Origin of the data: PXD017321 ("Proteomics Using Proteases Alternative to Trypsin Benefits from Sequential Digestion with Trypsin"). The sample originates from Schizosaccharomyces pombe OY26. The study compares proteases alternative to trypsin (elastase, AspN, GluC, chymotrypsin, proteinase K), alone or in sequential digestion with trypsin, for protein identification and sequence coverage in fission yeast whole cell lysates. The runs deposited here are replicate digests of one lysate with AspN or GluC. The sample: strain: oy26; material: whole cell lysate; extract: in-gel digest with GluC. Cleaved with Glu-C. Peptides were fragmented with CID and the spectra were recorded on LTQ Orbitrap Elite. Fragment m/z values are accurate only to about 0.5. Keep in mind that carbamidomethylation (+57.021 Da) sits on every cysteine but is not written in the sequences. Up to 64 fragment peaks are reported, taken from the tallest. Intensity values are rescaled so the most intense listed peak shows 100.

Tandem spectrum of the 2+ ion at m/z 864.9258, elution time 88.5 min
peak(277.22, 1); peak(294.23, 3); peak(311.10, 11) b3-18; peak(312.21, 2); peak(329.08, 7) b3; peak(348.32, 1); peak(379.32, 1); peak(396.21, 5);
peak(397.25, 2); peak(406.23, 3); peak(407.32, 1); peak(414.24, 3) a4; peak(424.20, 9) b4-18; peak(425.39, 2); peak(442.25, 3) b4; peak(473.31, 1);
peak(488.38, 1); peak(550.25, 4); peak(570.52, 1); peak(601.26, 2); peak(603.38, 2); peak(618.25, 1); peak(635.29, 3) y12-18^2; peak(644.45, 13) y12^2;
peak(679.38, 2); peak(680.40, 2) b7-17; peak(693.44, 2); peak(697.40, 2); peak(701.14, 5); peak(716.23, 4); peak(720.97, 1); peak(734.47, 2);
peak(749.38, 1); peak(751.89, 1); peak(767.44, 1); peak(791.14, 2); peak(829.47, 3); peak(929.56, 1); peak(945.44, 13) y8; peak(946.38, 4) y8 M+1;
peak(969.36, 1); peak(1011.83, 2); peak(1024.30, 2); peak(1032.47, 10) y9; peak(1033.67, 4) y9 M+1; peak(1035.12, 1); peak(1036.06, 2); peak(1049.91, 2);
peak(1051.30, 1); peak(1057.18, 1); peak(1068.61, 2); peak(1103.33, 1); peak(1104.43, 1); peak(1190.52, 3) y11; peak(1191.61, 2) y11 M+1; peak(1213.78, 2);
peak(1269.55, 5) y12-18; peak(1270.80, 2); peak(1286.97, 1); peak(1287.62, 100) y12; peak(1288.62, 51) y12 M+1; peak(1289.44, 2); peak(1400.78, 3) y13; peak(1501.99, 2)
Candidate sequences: {"LNTIPSASPFIDHTSE": "99%"}
PTMs: none; Elemental formula: C76H117N19O27; Mass error: +0.2 ppm; Backbone bonds with an ion: 5 of 15; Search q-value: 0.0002; Protein: Uncharacterized protein C607.07c (SPAC607.07c, Q9US11); Neutral mass: 1727.837 Da; Order not shown by the fragments: L1-T3, S6-A7, P9-E16